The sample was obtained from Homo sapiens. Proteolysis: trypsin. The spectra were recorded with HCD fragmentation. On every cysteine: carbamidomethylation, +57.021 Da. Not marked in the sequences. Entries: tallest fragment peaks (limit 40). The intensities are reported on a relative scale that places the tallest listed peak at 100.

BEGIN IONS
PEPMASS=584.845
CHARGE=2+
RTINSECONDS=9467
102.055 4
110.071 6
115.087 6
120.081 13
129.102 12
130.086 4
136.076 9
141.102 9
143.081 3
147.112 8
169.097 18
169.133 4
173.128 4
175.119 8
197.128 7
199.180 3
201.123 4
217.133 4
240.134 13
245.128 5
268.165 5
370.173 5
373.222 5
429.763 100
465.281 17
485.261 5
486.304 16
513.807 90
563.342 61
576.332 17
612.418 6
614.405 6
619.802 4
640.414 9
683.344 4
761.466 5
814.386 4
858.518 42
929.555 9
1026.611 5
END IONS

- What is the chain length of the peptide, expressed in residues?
  Length: 10 residues.

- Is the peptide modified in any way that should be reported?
  Yes, specifically carbamylation on the N-terminus.

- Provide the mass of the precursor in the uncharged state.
  1167.675 Da. Working: subtract the proton mass 1.00728 from the m/z, then multiply by 2.

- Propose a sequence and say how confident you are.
  [Carbamyl]-VPAPFKPITR (prob. 99%)

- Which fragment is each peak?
  175.119	y1
486.304	y4
761.466	y6
858.518	y7
429.763	y7++
929.555	y8
465.281	y8++
1026.611	y9
513.807	y9++
143.081	b1
240.134	b2
115.087	a1
576.332	prec-NH3++
141.102	internal PA-CO
169.097	internal PA
217.133	internal PF-CO
245.128	internal PF
373.222	internal PFK
120.081	Imm-F

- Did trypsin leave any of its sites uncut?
  None.

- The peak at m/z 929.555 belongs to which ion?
  Ion: y8. m/z: 929.555. Corresponds to the last 8 residues (APFKPITR), charge 1+.